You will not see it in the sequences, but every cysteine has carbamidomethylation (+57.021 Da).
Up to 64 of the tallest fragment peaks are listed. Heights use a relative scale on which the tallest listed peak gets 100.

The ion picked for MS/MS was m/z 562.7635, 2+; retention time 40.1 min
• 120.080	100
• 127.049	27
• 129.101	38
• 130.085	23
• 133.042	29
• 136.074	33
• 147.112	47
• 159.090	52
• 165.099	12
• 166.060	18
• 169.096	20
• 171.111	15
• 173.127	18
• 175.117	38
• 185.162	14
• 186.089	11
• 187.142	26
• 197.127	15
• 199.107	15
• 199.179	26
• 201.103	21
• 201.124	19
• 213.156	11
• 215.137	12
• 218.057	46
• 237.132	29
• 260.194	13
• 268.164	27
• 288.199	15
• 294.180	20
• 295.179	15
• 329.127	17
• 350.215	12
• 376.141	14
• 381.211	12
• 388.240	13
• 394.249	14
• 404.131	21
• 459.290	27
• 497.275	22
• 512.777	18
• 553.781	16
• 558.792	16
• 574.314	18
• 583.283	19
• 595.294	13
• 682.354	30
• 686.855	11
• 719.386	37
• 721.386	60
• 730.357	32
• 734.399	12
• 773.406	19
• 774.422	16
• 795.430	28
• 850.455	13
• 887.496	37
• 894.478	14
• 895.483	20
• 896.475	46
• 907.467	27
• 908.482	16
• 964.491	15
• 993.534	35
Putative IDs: {"CGWFDGAALK": "99%"}
Mods: only the fixed ones | Elemental formula: C51H73N13O14S | Error: +0.3 ppm | Intensity explained: 35% | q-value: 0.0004
Explained peaks: 147.11 (y1); 260.19 (y2); 459.29 (y5); 574.31 (y6); 721.39 (y7); 907.47 (y8); 964.49 (y9); 218.06 (b2); 404.13 (b3); 129.10 (y1-H2O); 130.09 (y1-NH3); 133.04 (a1); 376.14 (a3); 120.08 (immonium F); 159.09 (immonium W)
Probably mixed in: MPTLVAMAYK [z=2] - 381.21 (y3); 583.28 (y5); 682.35 (y6); 993.53 (y9)

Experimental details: For digestion, trypsin was used. Fragmentation by HCD; spectra measured on Orbitrap Exploris 480.